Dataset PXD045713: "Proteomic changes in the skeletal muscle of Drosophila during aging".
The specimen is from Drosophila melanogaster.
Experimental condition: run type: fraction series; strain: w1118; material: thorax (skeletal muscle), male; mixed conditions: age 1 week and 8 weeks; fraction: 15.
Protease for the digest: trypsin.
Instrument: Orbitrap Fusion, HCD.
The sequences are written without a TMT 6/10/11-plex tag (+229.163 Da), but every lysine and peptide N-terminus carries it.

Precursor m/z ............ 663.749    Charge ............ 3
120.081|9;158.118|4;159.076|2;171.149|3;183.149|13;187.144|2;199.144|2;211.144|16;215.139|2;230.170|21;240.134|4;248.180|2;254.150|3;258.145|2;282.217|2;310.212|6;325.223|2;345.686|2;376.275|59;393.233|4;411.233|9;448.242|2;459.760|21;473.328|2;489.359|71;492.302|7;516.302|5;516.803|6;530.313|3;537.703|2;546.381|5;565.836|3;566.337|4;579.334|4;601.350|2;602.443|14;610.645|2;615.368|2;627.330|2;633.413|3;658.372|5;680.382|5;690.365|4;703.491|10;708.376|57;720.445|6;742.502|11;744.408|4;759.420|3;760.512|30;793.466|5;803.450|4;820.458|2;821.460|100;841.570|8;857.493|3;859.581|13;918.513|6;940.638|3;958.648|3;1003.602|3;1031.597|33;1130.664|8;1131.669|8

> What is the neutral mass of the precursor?
1988.225 Da, which is the difference m/z − 1.00728 multiplied by 3.

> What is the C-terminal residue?
K = lysine.

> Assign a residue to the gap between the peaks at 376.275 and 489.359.
The step is 113.084; leucine or isoleucine (L/I) has residue mass 113.084 and matches it.

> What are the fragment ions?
[(376.275, "y1+ +K"), (489.359, "y2+ +L"), (602.443, "y3+ +L"), (703.491, "y4+ +T"), (760.512, "y5+ +G"), (859.581, "y6+ +V"), (958.648, "y7+ +V"), (393.233, "b1+ +Y"), (492.302, "b2+ +V"), (579.334, "b3+ +S"), (708.376, "b4+ +E"), (821.460, "b5+ +L"), (918.513, "b6+ +P"), (1031.597, "b7+ +L"), (1130.664, "b8+ +V"), (742.502, "y5-H2O+"), (841.570, "y6-H2O+"), (940.638, "y7-H2O+"), (690.365, "b4-H2O+"), (803.450, "b5-H2O+"), (680.382, "a4+"), (793.466, "a5+"), (1003.602, "a7+"), (159.076, "int(GT)"), (171.149, "int(VV-CO)"), (183.149, "int(LP-CO)"), (187.144, "int(TL-CO)"), (199.144, "int(VV)"), (211.144, "int(LP)"), (215.139, "int(TL)"), (240.134, "int(VGT-H2O)"), (258.145, "int(VGT)"), (310.212, "int(PLV)"), (230.170, "whole tag"), (1131.669, "b8+ M+1")]

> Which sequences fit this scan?
YVSELPLVVGTLLK
Probability: 99%

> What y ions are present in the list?
y1, y2, y3, y4, y5, y6 and y7.

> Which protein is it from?
Uncharacterized protein (Dmel\CG4554, Q9W246), residues 331 to 344.

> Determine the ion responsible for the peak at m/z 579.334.
The peak at m/z 579.334 belongs to b3+, i.e. the first 3 residues (YVS), charge 1+.

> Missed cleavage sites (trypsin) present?
None were missed.